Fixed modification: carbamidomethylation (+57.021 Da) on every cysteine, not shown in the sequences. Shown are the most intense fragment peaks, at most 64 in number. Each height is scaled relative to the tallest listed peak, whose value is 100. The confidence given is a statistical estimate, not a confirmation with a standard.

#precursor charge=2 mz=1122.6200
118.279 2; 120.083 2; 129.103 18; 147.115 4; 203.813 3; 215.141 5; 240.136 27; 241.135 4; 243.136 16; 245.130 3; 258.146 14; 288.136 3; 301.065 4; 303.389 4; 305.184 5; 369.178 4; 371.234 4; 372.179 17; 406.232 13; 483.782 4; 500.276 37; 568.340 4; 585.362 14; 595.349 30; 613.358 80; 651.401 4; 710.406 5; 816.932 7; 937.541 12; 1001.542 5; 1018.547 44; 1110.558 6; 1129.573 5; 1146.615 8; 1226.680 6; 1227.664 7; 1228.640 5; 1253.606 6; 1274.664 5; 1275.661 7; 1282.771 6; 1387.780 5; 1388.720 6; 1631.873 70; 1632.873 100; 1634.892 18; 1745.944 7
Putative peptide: LEEKLPFLQQPSETVVTSAK
Posterior probability: 0.99
Competing matches: nothing close
Mods: none
Molecular formula: C101H166N24O33
Theoretical neutral mass: 2243.2049 Da
Share of listed intensity explained: 82%
Residues the ladder does not order: L1-E2, F7-L8, P11-V16, S18-A19
Peaks accounted for:
Imm-F	120.083
y1-H2O	129.103
y1	147.115
a2	215.141
internal-EK-H2O	240.136
b2	243.136
internal-PF	245.130
internal-EK	258.146
y3	305.184
b3	372.179
y4	406.232
b4	500.276
a5	585.362
b5-H2O	595.349
b5	613.358
b6	710.406
y18++	1001.542
y10	1018.547
y11-NH3	1129.573
y11	1146.615
b10	1226.680
y12	1274.664
y12 13C	1275.661
y15	1631.873
y15 13C	1632.873

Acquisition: Taxonomy: Homo sapiens. Proteolytic enzyme: trypsin. The fragmentation method was HCD.